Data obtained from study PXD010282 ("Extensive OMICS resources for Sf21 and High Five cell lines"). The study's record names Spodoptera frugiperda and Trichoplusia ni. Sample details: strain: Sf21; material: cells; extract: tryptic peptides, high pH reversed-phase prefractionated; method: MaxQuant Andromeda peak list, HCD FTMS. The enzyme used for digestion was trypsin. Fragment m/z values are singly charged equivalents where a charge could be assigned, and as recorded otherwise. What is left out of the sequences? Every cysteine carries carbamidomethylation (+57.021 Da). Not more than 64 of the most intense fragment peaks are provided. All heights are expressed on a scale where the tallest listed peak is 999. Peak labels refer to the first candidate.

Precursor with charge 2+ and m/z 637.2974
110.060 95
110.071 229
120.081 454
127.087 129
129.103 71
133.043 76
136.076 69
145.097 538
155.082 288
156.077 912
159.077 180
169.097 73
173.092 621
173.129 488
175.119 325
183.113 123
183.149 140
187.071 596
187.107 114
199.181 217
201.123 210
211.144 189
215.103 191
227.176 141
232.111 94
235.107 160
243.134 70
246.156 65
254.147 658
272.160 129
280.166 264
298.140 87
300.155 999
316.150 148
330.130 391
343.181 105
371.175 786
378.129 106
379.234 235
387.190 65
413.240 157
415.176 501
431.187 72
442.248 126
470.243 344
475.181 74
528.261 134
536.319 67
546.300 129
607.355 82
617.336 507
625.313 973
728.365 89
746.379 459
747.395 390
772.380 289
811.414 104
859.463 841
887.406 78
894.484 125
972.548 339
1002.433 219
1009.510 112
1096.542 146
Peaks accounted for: 110.071 -> imm(H), 120.081 -> imm(F), 133.043 -> imm(C(cam)), 145.097 -> a2, 155.082 -> b2-H2O, 156.077 -> y1, 173.092 -> b2, 254.147 -> b3-H2O, 272.160 -> b3, 298.140 -> internal TVD-H2O, 316.150 -> internal TVD, 330.130 -> internal VDD, 371.175 -> internal PLC, 378.129 -> internal DDF, 387.190 -> b4, 415.176 -> y3, 470.243 -> internal PLCV, 475.181 -> internal DDFP, 528.261 -> y4, 625.313 -> y5, 772.380 -> y6, 887.406 -> y7, 1002.433 -> y8
Matches:
- ATVDDFPLCVH	99%
Chemical formula: C56H84N14O18S
Calculated monoisotopic mass: 1272.5809 Da
Matched intensity: 47%
Bond coverage: 8 of 10
Neutral mass: 1272.580 Da
Peptide ends: one end was not made by the enzyme
Residues the ladder does not order: A1-T2, C9-V10